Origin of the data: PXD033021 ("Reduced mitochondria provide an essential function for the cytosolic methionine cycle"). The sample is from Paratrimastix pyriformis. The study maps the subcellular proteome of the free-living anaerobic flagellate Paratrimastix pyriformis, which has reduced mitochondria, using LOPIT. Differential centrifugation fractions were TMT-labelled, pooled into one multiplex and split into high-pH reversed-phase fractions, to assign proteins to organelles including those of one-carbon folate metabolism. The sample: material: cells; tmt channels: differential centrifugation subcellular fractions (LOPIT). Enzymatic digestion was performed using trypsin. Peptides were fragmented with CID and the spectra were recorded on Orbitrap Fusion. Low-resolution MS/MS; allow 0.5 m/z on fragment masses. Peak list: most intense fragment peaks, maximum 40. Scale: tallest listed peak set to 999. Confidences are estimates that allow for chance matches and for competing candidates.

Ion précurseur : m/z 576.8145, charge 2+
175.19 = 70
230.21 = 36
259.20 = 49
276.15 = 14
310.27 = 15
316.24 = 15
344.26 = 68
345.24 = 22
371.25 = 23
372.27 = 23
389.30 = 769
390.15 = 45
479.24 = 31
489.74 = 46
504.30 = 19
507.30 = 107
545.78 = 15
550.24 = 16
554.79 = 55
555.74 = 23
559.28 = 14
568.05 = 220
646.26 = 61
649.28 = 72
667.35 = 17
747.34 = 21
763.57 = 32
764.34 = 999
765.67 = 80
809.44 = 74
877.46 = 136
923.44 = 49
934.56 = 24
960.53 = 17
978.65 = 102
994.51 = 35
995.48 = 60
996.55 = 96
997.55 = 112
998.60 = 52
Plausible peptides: {"[+229.1629]-NYAADITR": 0.99}
Calculated mass: 1151.6138 Da
Error: +0.6 ppm
Intensity explained: 78%
Order taken from the database: none
Annotated peaks:
y1	175.19
y2-NH3	259.20
y2	276.15
a1	316.24
b1	344.26
y3-H2O	371.25
y3-NH3	372.27
y3	389.30
y3 M+1	390.15
a2	479.24
b2	507.30
precursor-H2O++	568.05
y6	646.26
b4	649.28
b5-NH3	747.34
b5	764.34
y7	809.44
b6	877.46
b7-H2O	960.53
b7	978.65